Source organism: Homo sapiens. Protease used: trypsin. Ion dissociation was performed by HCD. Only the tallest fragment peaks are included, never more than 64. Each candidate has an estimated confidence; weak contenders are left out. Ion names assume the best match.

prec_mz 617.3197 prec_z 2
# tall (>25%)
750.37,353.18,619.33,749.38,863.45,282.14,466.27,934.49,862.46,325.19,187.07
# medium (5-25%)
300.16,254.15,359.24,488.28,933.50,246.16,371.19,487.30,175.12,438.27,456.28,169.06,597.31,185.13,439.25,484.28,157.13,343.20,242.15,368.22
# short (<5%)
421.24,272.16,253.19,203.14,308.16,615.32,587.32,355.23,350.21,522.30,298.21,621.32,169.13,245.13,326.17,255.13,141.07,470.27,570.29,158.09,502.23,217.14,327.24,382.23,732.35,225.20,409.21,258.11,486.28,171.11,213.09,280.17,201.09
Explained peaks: 175.12: y(1) +R; 246.16: y(2) +A; 359.24: y(3) +L; 488.28: y(4) +Q[Deamidated]; 619.33: y(5) +M; 750.37: y(6) +M; 863.45: y(7) +L; 934.49: y(8) +A; 187.07: b(2) +EG; 300.16: b(3) +L; 371.19: b(4) +A; 484.28: b(5) +L; 615.32: b(6) +M; 158.09: y(1)-NH3; 470.27: y(4)-H2O; 169.06: b(2)-H2O; 282.14: b(3)-H2O; 353.18: b(4)-H2O; 466.27: b(5)-H2O; 597.31: b(6)-H2O; 272.16: a(3); 343.20: a(4); 456.28: a(5); 587.32: a(6); 157.13: int(LA-CO); 171.11: int(GL); 185.13: int(LA); 217.14: int(LM-CO); 242.15: int(GLA); 245.13: int(LM); 298.21: int(LAL); 355.23: int(GLAL)
Best hit: EGLALMMQ[Deamidated]LAR
Match probability: 99%
Modifications: deamidation on Q8; Chemical formula: C52H92N14O16S2; Share of listed intensity explained: 72%; Bond coverage: 9 of 10; Protein match: DNA repair protein RAD51 homolog 4 (RAD51D, O75771); Location: 222-232; Organism: Homo sapiens; Order not shown by the fragments: E1-G2